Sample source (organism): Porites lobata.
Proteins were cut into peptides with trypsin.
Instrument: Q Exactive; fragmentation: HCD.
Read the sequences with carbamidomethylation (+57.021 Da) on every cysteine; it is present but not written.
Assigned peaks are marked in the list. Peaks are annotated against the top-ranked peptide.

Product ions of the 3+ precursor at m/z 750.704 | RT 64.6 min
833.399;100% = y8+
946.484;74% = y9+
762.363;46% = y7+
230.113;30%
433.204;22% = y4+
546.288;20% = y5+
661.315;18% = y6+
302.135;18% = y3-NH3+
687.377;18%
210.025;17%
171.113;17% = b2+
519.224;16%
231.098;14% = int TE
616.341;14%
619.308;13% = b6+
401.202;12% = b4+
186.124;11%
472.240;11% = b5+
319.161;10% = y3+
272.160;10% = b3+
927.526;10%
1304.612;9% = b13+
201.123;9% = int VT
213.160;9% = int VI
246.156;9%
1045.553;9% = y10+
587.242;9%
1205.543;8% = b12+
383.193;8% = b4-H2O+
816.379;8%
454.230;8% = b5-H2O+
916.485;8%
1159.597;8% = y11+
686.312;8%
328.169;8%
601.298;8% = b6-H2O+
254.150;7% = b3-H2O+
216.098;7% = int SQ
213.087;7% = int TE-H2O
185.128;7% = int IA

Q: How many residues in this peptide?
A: It contains 22 residues.

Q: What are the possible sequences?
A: AVTEAFSQEGANVIATDINGDK (confidence 99%)

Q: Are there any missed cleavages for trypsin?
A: None.

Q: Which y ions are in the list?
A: y3, y4, y5, y6, y7, y8, y9, y10 and y11.

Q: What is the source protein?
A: Dehydrogenase/reductase SDR family member 6 (PLOB_00009795, A0ABN8NG99), residues 23 to 44.